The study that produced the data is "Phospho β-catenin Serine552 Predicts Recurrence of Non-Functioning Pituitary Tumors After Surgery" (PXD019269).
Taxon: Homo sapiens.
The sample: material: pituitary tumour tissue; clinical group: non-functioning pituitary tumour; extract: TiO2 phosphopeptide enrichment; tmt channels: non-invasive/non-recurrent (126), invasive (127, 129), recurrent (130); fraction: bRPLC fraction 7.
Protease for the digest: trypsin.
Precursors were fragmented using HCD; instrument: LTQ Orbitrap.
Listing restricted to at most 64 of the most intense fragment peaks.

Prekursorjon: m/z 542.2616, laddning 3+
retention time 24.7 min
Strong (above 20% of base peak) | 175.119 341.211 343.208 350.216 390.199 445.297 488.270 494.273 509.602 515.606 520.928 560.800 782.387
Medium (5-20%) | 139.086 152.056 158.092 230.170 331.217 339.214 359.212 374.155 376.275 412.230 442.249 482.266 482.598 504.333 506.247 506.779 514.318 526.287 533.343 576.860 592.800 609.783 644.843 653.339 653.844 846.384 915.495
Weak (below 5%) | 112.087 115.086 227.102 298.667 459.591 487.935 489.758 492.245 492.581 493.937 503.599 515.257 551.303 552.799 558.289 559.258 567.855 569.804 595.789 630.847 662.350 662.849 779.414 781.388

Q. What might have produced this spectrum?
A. [+229.1629]-EM[+15.9949]PQDLRS[+79.9663]PAR
Conf.: 99%

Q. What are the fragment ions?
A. imm. R-NH3 (112.087); y1-NH3 (158.092); y1 (175.119); cleaved tag (230.170); a1 (331.217); y6-H3PO4^2 (341.211); y3 (343.208); b1 (359.212); y6^2 (390.199); y4-H3PO4 (412.230); b2-CH4SO (442.249); b2 (506.247); parent-H3PO4^3 (509.602); parent-CH4SO^3 (520.928); b7^2 (558.289); b8-H3PO4^2 (592.800); b5-CH4SO (782.387); b5 (846.384)